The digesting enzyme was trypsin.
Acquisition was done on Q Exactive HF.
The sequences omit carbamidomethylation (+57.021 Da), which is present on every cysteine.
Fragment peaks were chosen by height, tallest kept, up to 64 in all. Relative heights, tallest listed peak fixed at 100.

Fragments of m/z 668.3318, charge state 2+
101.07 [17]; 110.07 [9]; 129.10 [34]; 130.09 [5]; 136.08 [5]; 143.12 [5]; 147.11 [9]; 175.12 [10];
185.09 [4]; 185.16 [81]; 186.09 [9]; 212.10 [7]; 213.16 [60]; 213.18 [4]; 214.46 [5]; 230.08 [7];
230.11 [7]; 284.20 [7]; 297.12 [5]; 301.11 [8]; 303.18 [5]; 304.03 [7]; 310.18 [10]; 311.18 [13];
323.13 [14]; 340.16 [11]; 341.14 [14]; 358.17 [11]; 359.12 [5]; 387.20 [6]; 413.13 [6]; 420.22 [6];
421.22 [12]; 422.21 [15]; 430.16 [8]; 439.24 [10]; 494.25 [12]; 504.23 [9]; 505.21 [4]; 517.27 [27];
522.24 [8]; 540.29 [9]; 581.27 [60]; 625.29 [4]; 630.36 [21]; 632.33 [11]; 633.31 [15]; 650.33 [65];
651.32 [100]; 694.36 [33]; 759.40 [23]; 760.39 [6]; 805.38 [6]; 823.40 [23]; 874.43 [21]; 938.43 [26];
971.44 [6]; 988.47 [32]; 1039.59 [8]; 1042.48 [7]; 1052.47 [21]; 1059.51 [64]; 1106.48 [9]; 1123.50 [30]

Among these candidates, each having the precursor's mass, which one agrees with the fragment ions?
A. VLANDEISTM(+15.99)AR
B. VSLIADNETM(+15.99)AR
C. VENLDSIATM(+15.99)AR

It's A: VLANDEISTM(+15.99)AR. Counting the matched b and y ions gives 9 for A, 2 for B and 2 for C.

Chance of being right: 0.99
Fragment matches:
a2 185.16
y10-CH4SO 1059.51
b2 213.16
y5 581.27
y6 694.36
y9-CH4SO 988.47
y10 1123.50
y5-CH4SO 517.27
y8 938.43
y7-CH4SO 759.40
y7 823.40
y8-CH4SO 874.43
y6-CH4SO 630.36
y9 1052.47
y1 175.12
y10-NH3 1106.48
int(ANDE) 430.16
int(AND) 301.11
b3 284.20
int(NDE) 359.12